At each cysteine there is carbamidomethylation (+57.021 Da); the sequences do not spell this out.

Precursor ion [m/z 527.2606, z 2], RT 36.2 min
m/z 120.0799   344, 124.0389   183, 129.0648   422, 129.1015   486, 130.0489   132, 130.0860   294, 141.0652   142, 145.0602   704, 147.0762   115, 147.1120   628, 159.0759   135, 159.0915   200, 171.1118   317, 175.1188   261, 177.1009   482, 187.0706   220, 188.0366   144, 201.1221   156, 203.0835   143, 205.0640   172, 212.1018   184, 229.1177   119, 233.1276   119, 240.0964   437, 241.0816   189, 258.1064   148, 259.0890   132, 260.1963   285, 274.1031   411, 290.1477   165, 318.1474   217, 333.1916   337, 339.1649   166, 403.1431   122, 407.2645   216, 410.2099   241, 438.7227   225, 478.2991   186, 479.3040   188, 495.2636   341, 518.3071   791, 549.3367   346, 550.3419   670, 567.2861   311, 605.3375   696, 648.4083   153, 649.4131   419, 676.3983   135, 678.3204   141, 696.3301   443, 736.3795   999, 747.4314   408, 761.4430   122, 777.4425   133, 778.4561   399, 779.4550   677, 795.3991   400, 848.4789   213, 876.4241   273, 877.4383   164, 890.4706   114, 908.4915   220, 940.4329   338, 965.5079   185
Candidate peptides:
1) EQVESFWK at M+1 - 0.90
Modifications: none
Calculated monoisotopic mass: 1051.4975 Da
Cleavages seen: 5 of 7
Neutral mass: 1052.507 Da (M+1 peak)
Stretches of unproven order: E1-Q2, S5-F6
Fragment assignments:
m/z 120.0799   344 imm(F), 124.0389   183 ?, 129.0648   422 ?, 129.1015   486 y1-H2O, 130.0489   132 ?, 130.0860   294 y1-NH3, 141.0652   142 ?, 145.0602   704 ?, 147.0762   115 ?, 147.1120   628 y1, 159.0759   135 ?, 159.0915   200 imm(W), 171.1118   317 ?, 175.1188   261 ?, 177.1009   482 ?, 187.0706   220 ?, 188.0366   144 ?, 201.1221   156 ?, 203.0835   143 ?, 205.0640   172 ?, 212.1018   184 ?, 229.1177   119 ?, 233.1276   119 ?, 240.0964   437 b2-H2O, 241.0816   189 b2-NH3, 258.1064   148 b2, 259.0890   132 ?, 260.1963   285 ?, 274.1031   411 ?, 290.1477   165 ?, 318.1474   217 ?, 333.1916   337 y2, 339.1649   166 b3-H2O, 403.1431   122 ?, 407.2645   216 ?, 410.2099   241 ?, 438.7227   225 ?, 478.2991   186 ?, 479.3040   188 ?, 495.2636   341 ?, 518.3071   791 ?, 549.3367   346 ?, 550.3419   670 ?, 567.2861   311 y4, 605.3375   696 ?, 648.4083   153 ?, 649.4131   419 ?, 676.3983   135 ?, 678.3204   141 y5-H2O, 696.3301   443 y5, 736.3795   999 ?, 747.4314   408 ?, 761.4430   122 ?, 777.4425   133 ?, 778.4561   399 ?, 779.4550   677 ?, 795.3991   400 y6, 848.4789   213 ?, 876.4241   273 ?, 877.4383   164 ?, 890.4706   114 ?, 908.4915   220 ?, 940.4329   338 ?, 965.5079   185 ?
Probably co-isolated: LGM[Oxidation]MSPFVR (2+), giving 171.1118: b2, 175.1188: y1, 318.1474: b3, 518.3071: y4, 605.3375: y5, 736.3795: y6, 940.4329: y8

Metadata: Origin (species): Caenorhabditis elegans. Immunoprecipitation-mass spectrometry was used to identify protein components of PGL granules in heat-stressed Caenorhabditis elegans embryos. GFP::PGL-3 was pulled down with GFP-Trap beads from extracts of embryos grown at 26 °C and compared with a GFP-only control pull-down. Conditions of this sample: material: embryos; treatment: heat stress (26 °C); extract: GFP-Trap immunoprecipitation. The protease used was trypsin. Mass spectrometer Orbitrap Exploris 480, fragmentation HCD.